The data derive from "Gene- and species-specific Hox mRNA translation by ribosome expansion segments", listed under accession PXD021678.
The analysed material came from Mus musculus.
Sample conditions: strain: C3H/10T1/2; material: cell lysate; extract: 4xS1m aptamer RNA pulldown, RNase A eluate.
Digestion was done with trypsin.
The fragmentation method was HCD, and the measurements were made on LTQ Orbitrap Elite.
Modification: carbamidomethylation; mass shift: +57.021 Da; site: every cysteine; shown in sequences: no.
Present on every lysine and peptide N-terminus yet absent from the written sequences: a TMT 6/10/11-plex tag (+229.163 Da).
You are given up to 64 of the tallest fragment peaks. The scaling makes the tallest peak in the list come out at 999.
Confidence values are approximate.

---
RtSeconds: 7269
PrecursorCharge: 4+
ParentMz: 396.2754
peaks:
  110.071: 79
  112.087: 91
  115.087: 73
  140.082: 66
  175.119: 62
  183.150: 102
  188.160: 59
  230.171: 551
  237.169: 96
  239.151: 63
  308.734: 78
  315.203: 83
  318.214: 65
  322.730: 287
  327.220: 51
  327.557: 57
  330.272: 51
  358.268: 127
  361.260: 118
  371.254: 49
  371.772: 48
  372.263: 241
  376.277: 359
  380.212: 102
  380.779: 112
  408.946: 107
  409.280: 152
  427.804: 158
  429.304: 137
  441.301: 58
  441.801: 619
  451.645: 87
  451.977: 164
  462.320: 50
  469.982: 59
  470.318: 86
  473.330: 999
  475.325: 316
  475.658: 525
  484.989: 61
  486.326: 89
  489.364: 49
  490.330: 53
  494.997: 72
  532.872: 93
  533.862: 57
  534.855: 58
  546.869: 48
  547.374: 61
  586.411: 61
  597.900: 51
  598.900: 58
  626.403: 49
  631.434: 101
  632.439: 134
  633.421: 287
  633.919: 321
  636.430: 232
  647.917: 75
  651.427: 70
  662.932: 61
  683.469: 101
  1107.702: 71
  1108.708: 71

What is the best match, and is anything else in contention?
GKVRPLPK 0.99

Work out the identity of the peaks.
473.330 (y2), 441.801 (b4-NH3++), 230.171 (intact tag), 376.277 (y1), 322.730 (b2++), 372.263 (b3++), 358.268 (y1-H2O), 683.469 (y4), 237.169 (y2++), 112.087 (immonium R-NH3), 586.411 (y3), 547.374 (b6-NH3++ 13C), 490.330 (b5-NH3++), 546.869 (b6-NH3++)

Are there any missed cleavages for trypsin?
Missed cleavage count: 1; located after K2.

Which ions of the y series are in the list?
y1, y2, y3 and y4.